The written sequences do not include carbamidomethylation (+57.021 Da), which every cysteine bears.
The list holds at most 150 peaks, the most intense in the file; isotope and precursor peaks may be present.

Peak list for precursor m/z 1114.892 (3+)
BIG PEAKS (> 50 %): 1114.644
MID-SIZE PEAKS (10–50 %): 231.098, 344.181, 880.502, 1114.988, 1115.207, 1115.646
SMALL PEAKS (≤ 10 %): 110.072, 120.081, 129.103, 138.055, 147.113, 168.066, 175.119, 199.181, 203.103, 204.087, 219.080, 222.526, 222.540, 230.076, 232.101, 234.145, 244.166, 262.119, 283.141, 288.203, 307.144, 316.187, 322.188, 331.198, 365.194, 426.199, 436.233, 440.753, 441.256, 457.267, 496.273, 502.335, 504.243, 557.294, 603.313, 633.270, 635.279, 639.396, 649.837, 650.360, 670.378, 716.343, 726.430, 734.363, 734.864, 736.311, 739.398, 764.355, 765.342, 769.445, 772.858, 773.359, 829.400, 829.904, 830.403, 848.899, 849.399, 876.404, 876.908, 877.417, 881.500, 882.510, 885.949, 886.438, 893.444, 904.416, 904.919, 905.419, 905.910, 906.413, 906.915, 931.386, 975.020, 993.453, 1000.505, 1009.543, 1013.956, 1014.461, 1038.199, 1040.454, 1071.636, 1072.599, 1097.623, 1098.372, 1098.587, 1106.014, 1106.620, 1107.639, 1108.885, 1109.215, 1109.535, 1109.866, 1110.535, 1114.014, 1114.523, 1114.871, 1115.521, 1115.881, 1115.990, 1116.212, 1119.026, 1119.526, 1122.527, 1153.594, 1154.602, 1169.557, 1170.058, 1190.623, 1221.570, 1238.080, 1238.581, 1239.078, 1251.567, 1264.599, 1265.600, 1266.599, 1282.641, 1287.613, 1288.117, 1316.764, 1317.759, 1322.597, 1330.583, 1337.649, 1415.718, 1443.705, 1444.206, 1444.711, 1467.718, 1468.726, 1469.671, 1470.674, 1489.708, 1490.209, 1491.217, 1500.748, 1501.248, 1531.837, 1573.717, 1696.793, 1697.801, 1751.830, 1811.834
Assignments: b2+ at 231.098, y8+ at 880.502, b3+ at 344.181, y29++ 13C at 1444.206, y1+ at 175.119, y8+ 13C at 881.500, y11+ at 1153.594, y8++ at 440.753, y29++ 13C2 at 1444.711, a2+ at 203.103, immonium H at 110.072, prec-NH3+++ at 1109.215, y29++ at 1443.705, b13+ at 1316.764, y24++ 13C at 1238.581, y14+ at 1467.718, y12+ at 1282.641, b11+ at 1106.620, y11+ 13C at 1154.602, y31+++ at 1038.199, y25++ at 1287.613, y22++ 13C at 1119.526, y24++ at 1238.080, y8++ 13C at 441.256, y14++ at 734.363, y17+ at 1696.793, y2+ at 288.203, y25++ 13C at 1288.117, y4+ at 502.335, y22++ at 1119.026, y20++ at 1013.956, y9+ at 1009.543, prec-H2O+++ at 1108.885, y23++ 13C at 1170.058, y17++ at 848.899, y18+ at 1811.834, y30+++ at 1000.505, y24++ 13C2 at 1239.078, b7+ at 670.378, b5-H2O+ at 496.273, y14++ 13C at 734.864, b2+ 13C at 232.101, y17+ 13C at 1697.801, y20++ 13C at 1014.461, b13+ 13C at 1317.759, y14+ 13C at 1468.726, y5+ at 639.396, y23++ at 1169.557, b8+ at 769.445, y6+ at 726.430, y8+ 13C2 at 882.510, b4+ at 457.267, a3+ at 316.187, int. N[Deamidated]GG at 230.076, b15+ at 1531.837
Assignment: TEIIGGVVVHTPISQN[Deamidated]GGDGQEGSEPGSHTILR (95%)
Formula: C141H228N42O52 | Monoisotopic mass: 3341.6488 Da | Intensity explained: 31% | Protein match: Pleckstrin homology domain-containing family A member 2 (PLEKHA2, Q9HB19) | Location: 148-180 | Species: Homo sapiens | Measured neutral mass: 3341.654 Da | Residues whose order the peaks leave open: T1-E2, G5-V7, P12-I13, S14-Q15, G17-D19, G20-Q21, G23-S24, P26-G27, T30-I31

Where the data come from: This sample is of Homo sapiens origin. Sample conditions: material: bladder tissue; method: LC-MS/MS, Q Exactive HF. Enzyme used for proteolysis: trypsin. Fragmentation technique: HCD.